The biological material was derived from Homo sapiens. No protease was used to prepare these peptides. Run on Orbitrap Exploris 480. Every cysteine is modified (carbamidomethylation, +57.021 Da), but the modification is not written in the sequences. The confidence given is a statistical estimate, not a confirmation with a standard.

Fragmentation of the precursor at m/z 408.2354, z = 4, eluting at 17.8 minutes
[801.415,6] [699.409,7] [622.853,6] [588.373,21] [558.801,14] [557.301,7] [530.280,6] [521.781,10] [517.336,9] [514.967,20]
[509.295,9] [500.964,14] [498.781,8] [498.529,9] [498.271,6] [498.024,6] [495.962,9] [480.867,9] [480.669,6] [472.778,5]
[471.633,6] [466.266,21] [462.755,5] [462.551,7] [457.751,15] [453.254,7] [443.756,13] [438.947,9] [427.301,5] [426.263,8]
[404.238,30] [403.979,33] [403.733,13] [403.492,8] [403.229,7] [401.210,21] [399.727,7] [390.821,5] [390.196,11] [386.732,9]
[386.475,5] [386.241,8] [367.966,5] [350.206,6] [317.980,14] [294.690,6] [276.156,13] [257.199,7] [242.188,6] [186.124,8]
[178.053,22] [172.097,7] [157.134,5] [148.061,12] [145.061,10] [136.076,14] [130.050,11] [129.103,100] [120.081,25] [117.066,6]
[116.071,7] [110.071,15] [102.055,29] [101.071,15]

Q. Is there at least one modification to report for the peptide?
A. No reportable modification.

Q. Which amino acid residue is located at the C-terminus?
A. E, that is, glutamate.

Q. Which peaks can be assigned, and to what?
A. 101.071 [Imm-Q] | 102.055 [Imm-E] | 117.066 [a2] | 130.050 [y1-H2O] | 145.061 [b2] | 148.061 [y1] | 276.156 [y2] | 294.690 [y5^2] | 350.206 [y6-NH3^2] | 386.241 [b4] | 401.210 [b8^2] | 403.733 [precursor-H2O^4] | 403.979 [precursor-NH3^4] | 427.301 [internal-GKLK] | 457.751 [b9^2] | 472.778 [y8^2] | 495.962 [y13^3] | 514.967 [y14^3] | 517.336 [y4] | 521.781 [b10^2] | 557.301 [b11^2] | 558.801 [y10^2] | 588.373 [y5] | 622.853 [y11^2] | 699.409 [y6-NH3] | 801.415 [b8]

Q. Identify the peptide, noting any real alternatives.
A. SGKLKGDDLQAIKKE - 0.99

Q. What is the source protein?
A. Heterogeneous nuclear ribonucleoproteins C1/C2 (HNRNPC, P07910), residues 185 to 199.

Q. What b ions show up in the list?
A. b2, b4, b8, b9, b10 and b11.